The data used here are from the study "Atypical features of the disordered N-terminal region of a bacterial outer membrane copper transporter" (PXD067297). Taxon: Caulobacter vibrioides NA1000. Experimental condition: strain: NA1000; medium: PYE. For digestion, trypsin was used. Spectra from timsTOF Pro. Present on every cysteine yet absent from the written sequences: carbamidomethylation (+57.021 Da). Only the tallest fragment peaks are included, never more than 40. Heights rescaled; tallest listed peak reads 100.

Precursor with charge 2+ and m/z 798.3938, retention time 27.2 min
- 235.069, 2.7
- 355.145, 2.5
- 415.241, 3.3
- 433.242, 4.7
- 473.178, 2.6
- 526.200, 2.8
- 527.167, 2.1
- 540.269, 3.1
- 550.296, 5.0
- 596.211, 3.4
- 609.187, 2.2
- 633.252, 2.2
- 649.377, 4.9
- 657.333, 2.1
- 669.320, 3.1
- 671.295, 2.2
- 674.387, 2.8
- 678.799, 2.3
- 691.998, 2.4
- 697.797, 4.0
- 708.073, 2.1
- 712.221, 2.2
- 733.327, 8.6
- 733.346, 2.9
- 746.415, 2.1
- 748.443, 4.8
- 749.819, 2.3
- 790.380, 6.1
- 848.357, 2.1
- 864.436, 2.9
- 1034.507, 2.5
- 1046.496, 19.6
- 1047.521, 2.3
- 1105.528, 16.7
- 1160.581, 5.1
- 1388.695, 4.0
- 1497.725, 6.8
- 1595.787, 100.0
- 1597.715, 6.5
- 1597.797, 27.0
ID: HAEVIVVDCPSVDR (prob. 90%)
Precursor error: -2.7 ppm; Share of listed intensity explained: 50%; Backbone bonds with an ion: 4 of 13; Organism: Caulobacter vibrioides; Neutral mass: 1594.773 Da; Residues the ladder does not order: H1-I5, C9-R14
Annotated peaks: 550.296 (b(5)), 649.377 (b(6)), 733.327 (y(6)), 748.443 (b(7)), 848.357 (y(7)), 1046.496 (y(9)), 1595.787 (parent)